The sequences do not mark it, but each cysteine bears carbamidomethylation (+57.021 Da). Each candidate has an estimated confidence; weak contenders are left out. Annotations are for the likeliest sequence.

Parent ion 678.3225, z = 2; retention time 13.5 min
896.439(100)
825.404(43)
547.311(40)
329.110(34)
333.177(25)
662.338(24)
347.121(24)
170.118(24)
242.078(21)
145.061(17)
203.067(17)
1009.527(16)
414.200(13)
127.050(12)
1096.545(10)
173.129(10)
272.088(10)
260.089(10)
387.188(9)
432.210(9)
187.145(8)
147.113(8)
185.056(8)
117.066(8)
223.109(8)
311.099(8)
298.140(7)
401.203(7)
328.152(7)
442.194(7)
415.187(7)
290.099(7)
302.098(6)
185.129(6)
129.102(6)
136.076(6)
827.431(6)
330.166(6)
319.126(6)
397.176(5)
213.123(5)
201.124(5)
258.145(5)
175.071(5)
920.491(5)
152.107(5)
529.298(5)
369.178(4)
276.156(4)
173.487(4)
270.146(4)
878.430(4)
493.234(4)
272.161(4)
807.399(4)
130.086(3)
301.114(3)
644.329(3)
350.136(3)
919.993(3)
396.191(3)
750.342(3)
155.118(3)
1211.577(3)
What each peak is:
y1 +K	147.11
y2 +E	276.16
y3 +G	333.18
y4 +K[hydroxyisobutyryl]	547.31
y5 +D	662.34
y6 +Y	825.40
y7 +A	896.44
y8 +I	1009.53
y10 +DS	1211.58
b2 +GS	145.06
b3 +D	260.09
b4 +S	347.12
y1-18	129.10
y1-17	130.09
y2-18	258.15
y4-18	529.30
y5-18	644.33
y7-18	878.43
b2-18	127.05
b3-18	242.08
b4-18	329.11
b5-18	442.19
a2	117.07
a4	319.13
int SI-28	173.13
int SD-28	175.07
int SD-18	185.06
int IA	185.13
int SI	201.12
int SD	203.07
int SDS-18	272.09
int K[hydroxyisobutyryl]G	272.16
int SDS	290.10
int DK[hydroxyisobutyryl]	330.17
int AYD	350.14
int DK[hydroxyisobutyryl]G	387.19
int K[hydroxyisobutyryl]GE	401.20
int YDK[hydroxyisobutyryl]	493.23
imm Y	136.08
Possible identities: {"GSDSIAYDK[hydroxyisobutyryl]GEK": 0.90}
Elemental formula: C57H90N14O24
Calculated mass: 1354.6252 Da
Intensity explained: 76%
Order taken from the database: G1-S2

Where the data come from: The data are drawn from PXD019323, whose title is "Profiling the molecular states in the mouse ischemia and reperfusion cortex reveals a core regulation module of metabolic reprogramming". Species sampled: Mus musculus. The protease here was trypsin. How were the spectra acquired? On Q Exactive Plus, using HCD.